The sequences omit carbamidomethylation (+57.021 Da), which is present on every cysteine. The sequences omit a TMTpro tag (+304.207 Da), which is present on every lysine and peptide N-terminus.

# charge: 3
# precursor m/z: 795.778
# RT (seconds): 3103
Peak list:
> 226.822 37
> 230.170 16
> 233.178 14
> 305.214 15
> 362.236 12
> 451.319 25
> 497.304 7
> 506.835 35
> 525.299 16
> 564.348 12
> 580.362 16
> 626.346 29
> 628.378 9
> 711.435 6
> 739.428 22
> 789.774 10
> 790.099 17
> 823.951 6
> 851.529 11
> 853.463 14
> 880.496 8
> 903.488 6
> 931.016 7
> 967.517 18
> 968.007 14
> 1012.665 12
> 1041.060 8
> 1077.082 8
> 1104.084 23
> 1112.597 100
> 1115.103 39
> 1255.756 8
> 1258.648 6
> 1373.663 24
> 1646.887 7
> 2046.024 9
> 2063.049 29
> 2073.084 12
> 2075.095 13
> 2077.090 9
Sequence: GYTINNYQDKEK
Estimated confidence: high
Elemental formula: C88[13C]21H172N20[15N]6O32
Calculated mass: 2384.3158 Da
Bond coverage: 10 of 11
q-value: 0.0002
Residues the ladder does not order: none
Marked peaks: {"tag ion": 305.214, "b(1)+": 362.236, "y(1)+": 451.319, "a(2)+": 497.304, "y(3)++": 506.835, "b(2)+": 525.299, "y(4)++": 564.348, "y(2)+": 580.362, "b(3)+": 626.346, "y(5)++": 628.378, "a(4)+": 711.435, "b(4)+": 739.428, "prec-H2O+++": 789.774, "prec-NH3+++": 790.099, "y(8)++": 823.951, "y(9)++": 880.496, "b(10)++": 903.488, "y(10)++": 931.016, "b(6)+": 967.517, "b(11)++": 968.007, "y(3)+": 1012.665, "y(5)+": 1255.756, "b(8)+": 1258.648, "b(9)+": 1373.663, "y(8)+": 1646.887}

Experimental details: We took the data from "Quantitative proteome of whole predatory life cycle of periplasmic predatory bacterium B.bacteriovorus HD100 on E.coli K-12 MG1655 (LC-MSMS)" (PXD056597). Sample organism: Bdellovibrio bacteriovorus HD100. Sample details: strain: HD100 and K-12 MG1655; material: cell pellet; genotype: wild type; medium: Ca/HEPES buffer. Digestion enzyme: trypsin. The experiment used Orbitrap Fusion Lumos as its mass spectrometer.